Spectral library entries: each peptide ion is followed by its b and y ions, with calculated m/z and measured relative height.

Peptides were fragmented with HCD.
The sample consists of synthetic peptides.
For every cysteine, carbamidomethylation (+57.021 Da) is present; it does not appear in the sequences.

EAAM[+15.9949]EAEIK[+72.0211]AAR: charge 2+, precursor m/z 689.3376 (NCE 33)
m/z: 175.119 | I: 201 = y1
m/z: 201.087 | I: 175 = b2
m/z: 246.156 | I: 133 = y2
m/z: 272.124 | I: 159 = b3
m/z: 317.193 | I: 320 = y3
m/z: 419.159 | I: 109 = b4
m/z: 517.309 | I: 452 = y4
m/z: 531.245 | I: 12 = b9(2+)
m/z: 548.202 | I: 46 = b5
m/z: 553.779 | I: 45 = y9(2+)
m/z: 589.298 | I: 12 = y10(2+)
m/z: 619.239 | I: 21 = b6
m/z: 630.393 | I: 480 = y5
m/z: 748.282 | I: 15 = b7
m/z: 759.436 | I: 724 = y6
m/z: 830.473 | I: 991 = y7
m/z: 959.516 | I: 999 = y8
m/z: 1106.551 | I: 130 = y9
m/z: 1177.588 | I: 76 = y10

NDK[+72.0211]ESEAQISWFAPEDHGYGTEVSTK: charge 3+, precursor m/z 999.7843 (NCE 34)
m/z: 147.113 | I: 314 = y1
m/z: 248.160 | I: 257 = y2
m/z: 335.193 | I: 564 = y3
m/z: 430.193 | I: 964 = b3
m/z: 434.261 | I: 232 = y4
m/z: 559.236 | I: 217 = b4
m/z: 710.323 | I: 352 = y13(2+)
m/z: 745.842 | I: 326 = y14(2+)
m/z: 884.436 | I: 258 = y8
m/z: 941.457 | I: 511 = y9
m/z: 1078.516 | I: 404 = y10
m/z: 1419.639 | I: 999 = y13
m/z: 1490.676 | I: 257 = y14
m/z: 1637.744 | I: 231 = y15

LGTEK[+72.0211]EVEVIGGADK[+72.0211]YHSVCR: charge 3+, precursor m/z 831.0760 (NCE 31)
m/z: 171.113 | I: 958 = b2
m/z: 175.119 | I: 718 = y1
m/z: 272.160 | I: 741 = b3
m/z: 335.150 | I: 10 = y2
m/z: 401.203 | I: 999 = b4
m/z: 415.219 | I: 28 = b7(2+)
m/z: 434.218 | I: 148 = y3
m/z: 479.740 | I: 53 = b8(2+)
m/z: 529.274 | I: 51 = b9(2+)
m/z: 601.319 | I: 549 = b5
m/z: 632.791 | I: 235 = y10(2+)
m/z: 661.301 | I: 823 = y11(2+)
m/z: 678.356 | I: 165 = b13(2+)
m/z: 730.362 | I: 367 = b6
m/z: 829.430 | I: 450 = b7
m/z: 958.473 | I: 468 = b8
m/z: 1057.541 | I: 475 = b9
m/z: 1110.534 | I: 30 = y18(2+)
m/z: 1136.515 | I: 82 = y8
m/z: 1159.054 | I: 35 = b20(2+)
m/z: 1170.625 | I: 29 = b10
m/z: 1189.568 | I: 99 = y20(2+)
m/z: 1207.552 | I: 21 = y9
m/z: 1227.647 | I: 105 = b11
m/z: 1264.574 | I: 69 = y10
m/z: 1321.595 | I: 614 = y11

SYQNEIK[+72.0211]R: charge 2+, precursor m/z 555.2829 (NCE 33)
m/z: 175.119 | I: 505 = y1
m/z: 251.103 | I: 167 = b2
m/z: 375.235 | I: 358 = y2
m/z: 379.161 | I: 55 = b3
m/z: 430.235 | I: 30 = y6(2+)
m/z: 488.319 | I: 333 = y3
m/z: 493.204 | I: 24 = b4
m/z: 617.362 | I: 263 = y4
m/z: 731.405 | I: 999 = y5
m/z: 859.463 | I: 908 = y6
m/z: 1022.527 | I: 25 = y7

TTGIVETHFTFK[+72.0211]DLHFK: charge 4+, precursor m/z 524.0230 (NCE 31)
m/z: 147.113 | I: 187 = y1
m/z: 203.103 | I: 713 = b2
m/z: 216.124 | I: 13 = y3(2+)
m/z: 260.124 | I: 74 = b3
m/z: 272.666 | I: 110 = y4(2+)
m/z: 294.181 | I: 430 = y2
m/z: 430.237 | I: 95 = y6(2+)
m/z: 431.240 | I: 230 = y3
m/z: 464.575 | I: 78 = y10(3+)
m/z: 472.277 | I: 9 = b5
m/z: 498.258 | I: 122 = y11(3+)
m/z: 503.771 | I: 81 = y7(2+)
m/z: 541.272 | I: 40 = y12(3+)
m/z: 544.324 | I: 334 = y4
m/z: 554.295 | I: 43 = y8(2+)
m/z: 574.295 | I: 219 = y13(3+)
m/z: 601.319 | I: 6 = b6
m/z: 627.830 | I: 10 = y9(2+)
m/z: 630.996 | I: 8 = y15(3+)
m/z: 649.660 | I: 13 = b16(3+)
m/z: 659.351 | I: 290 = y5
m/z: 696.359 | I: 250 = y10(2+)
m/z: 702.367 | I: 5 = b7
m/z: 746.883 | I: 316 = y11(2+)
m/z: 811.404 | I: 283 = y12(2+)
m/z: 839.426 | I: 34 = b8
m/z: 859.467 | I: 204 = y6
m/z: 860.938 | I: 999 = y13(2+)
m/z: 917.480 | I: 26 = y14(2+)
m/z: 945.991 | I: 36 = y15(2+)
m/z: 1006.536 | I: 186 = y7
m/z: 1107.583 | I: 343 = y8
m/z: 1254.652 | I: 260 = y9
m/z: 1391.711 | I: 51 = y10
m/z: 1492.758 | I: 12 = y11
m/z: 1621.801 | I: 16 = y12

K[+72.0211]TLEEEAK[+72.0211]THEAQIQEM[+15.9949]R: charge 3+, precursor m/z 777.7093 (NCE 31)
m/z: 175.119 | I: 207 = y1
m/z: 302.171 | I: 999 = b2
m/z: 322.154 | I: 184 = y2
m/z: 401.695 | I: 10 = b6(2+)
m/z: 415.255 | I: 410 = b3
m/z: 437.214 | I: 24 = b7(2+)
m/z: 451.197 | I: 73 = y3
m/z: 579.255 | I: 348 = y4
m/z: 587.796 | I: 26 = b9(2+)
m/z: 629.796 | I: 43 = y10(2+)
m/z: 673.340 | I: 72 = b5
m/z: 692.340 | I: 104 = y5
m/z: 720.846 | I: 17 = b11(2+)
m/z: 729.854 | I: 232 = y11(2+)
m/z: 756.365 | I: 177 = b12(2+)
m/z: 765.372 | I: 145 = y12(2+)
m/z: 802.383 | I: 38 = b6
m/z: 820.394 | I: 155 = b13(2+)
m/z: 820.398 | I: 155 = y6
m/z: 829.894 | I: 245 = y13(2+)
m/z: 873.420 | I: 32 = b7
m/z: 876.936 | I: 5 = b14(2+)
m/z: 891.435 | I: 255 = y7
m/z: 894.415 | I: 391 = y14(2+)
m/z: 940.965 | I: 33 = b15(2+)
m/z: 958.936 | I: 369 = y15(2+)
m/z: 1015.478 | I: 802 = y16(2+)
m/z: 1020.478 | I: 294 = y8
m/z: 1066.002 | I: 292 = y17(2+)
m/z: 1073.536 | I: 19 = b8
m/z: 1157.537 | I: 163 = y9
m/z: 1174.584 | I: 6 = b9
m/z: 1258.584 | I: 161 = y10
m/z: 1440.685 | I: 20 = b11
m/z: 1458.701 | I: 43 = y11
m/z: 1511.722 | I: 7 = b12
m/z: 1529.738 | I: 8 = y12